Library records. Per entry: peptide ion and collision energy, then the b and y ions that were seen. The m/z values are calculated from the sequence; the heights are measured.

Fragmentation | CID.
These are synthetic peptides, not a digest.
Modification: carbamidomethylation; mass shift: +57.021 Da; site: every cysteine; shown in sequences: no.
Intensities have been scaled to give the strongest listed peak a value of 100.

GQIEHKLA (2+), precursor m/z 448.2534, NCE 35
186.087	43	b(2)
203.139	8	y(2)
299.171	10	b(3)
331.234	15	y(3)
355.713	21	y(6)++
403.730	100	b(7)++
419.743	3	y(7)++
428.214	6	b(4)
468.293	19	y(4)
565.273	10	b(5)
597.336	26	y(5)
693.368	27	b(6)
710.420	31	y(6)

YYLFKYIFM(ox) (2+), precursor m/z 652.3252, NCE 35
313.122	25	y(2)
327.134	44	b(2)
426.206	2	y(3)
440.218	20	b(3)
489.262	4	y(7)++
569.802	1	b(8)++
570.794	4	y(8)++
587.286	11	b(4)
589.269	12	y(4)
715.381	6	b(5)
717.364	28	y(5)
864.432	62	y(6)
878.445	4	b(6)
977.516	100	y(7)
991.529	43	b(7)
1138.597	19	b(8)
1140.580	3	y(8)

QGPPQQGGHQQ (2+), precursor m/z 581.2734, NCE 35
186.087	1	b(2)
275.135	2	y(2)
283.140	2	b(3)
380.193	6	b(4)
412.194	8	y(3)
469.215	12	y(4)
488.733	100	y(9)++
508.251	22	b(5)
517.244	14	y(10)++
526.237	42	y(5)
636.310	10	b(6)
654.295	17	y(6)
782.354	2	y(7)
879.407	11	y(8)
887.412	6	b(9)
976.460	4	y(9)
1015.470	2	b(10)

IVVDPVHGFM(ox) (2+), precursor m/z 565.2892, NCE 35
166.053	2	y(1)
213.160	23	b(2)
312.228	6	b(3)
313.122	1	y(2)
352.165	5	y(6)++
370.143	2	y(3)
427.255	10	b(4)
459.213	27	y(8)++
482.766	3	b(9)++
507.202	3	y(4)
508.747	4	y(9)++
524.308	2	b(5)
623.376	2	b(6)
703.323	26	y(6)
760.435	3	b(7)
818.350	31	y(7)
917.419	100	y(8)
964.525	10	b(9)
1016.487	2	y(9)